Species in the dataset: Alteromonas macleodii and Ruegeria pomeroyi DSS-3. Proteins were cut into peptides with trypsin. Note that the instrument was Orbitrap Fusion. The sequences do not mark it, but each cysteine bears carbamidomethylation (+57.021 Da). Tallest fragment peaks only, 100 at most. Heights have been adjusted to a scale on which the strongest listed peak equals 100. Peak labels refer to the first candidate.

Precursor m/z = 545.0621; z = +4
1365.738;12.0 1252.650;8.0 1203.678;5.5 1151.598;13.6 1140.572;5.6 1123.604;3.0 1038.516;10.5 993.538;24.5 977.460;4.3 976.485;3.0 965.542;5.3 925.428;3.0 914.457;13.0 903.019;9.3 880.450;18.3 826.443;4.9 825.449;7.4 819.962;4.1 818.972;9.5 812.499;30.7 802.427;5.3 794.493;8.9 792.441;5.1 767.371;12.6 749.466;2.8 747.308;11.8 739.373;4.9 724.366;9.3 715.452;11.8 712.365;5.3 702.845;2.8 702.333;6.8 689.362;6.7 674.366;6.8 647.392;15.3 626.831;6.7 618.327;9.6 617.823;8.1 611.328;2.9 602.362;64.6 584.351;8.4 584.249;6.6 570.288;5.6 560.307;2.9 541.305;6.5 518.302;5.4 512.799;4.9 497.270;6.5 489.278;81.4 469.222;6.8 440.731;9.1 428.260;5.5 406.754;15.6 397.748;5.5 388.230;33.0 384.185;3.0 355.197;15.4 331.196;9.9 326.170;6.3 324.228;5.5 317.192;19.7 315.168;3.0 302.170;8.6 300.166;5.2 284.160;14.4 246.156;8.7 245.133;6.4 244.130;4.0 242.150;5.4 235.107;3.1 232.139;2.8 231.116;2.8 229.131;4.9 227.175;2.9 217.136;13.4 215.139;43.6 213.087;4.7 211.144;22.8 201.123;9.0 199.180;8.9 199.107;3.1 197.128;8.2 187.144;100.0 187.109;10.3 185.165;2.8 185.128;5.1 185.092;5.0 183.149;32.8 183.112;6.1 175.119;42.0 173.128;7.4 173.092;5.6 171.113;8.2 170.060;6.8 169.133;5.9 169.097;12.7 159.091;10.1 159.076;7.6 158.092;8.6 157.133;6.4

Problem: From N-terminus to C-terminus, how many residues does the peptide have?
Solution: 21 residues in total.

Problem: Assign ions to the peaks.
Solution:
mz,ion
187.144,a2
489.278,y5
602.362,y6
215.139,b2
175.119,y1
388.230,y4
183.149,int LP-28
812.499,y8
211.144,int LP
317.192,y3
406.754,y8^2
355.197,b4-18
284.160,b3-18
169.097,int AP
1365.738,b13
715.452,y7
618.327,b12-18^2+i
818.972,y15^2
903.019,y17^2
201.123,int LS
794.493,y8-18
199.180,int LL-28
246.156,y2
158.092,y1-17
302.170,b3
584.351,y11^2
197.128,b2-18
617.823,b12-18^2
1252.650,b12
159.076,int SA
173.128,int LS-28
674.366,b13-18^2
626.831,b12^2
183.112,int LS-18
570.288,b11^2
173.092,int TA
397.748,y8-18^2
324.228,int LLP
712.365,int PSREEL
300.166,y3-17
185.092,int PS
229.131,y2-17
244.130,int TAA
315.168,int TAAA
227.175,int LL

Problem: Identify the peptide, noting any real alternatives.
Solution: TLSAPAPSREELLPILTAAAR
Posterior probability: 99%

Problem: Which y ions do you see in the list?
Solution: y1, y2, y3, y4, y5, y6, y7, y8, y11, y15 and y17.

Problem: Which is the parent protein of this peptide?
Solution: Putative NAD(P)H nitroreductase (SPO0935, Q5LUW7, Ruegeria pomeroyi), residues 22 to 42.

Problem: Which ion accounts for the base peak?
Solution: The peak at m/z 187.144 comes from a2, that is, the first 2 residues (TL), charge 1+, minus CO.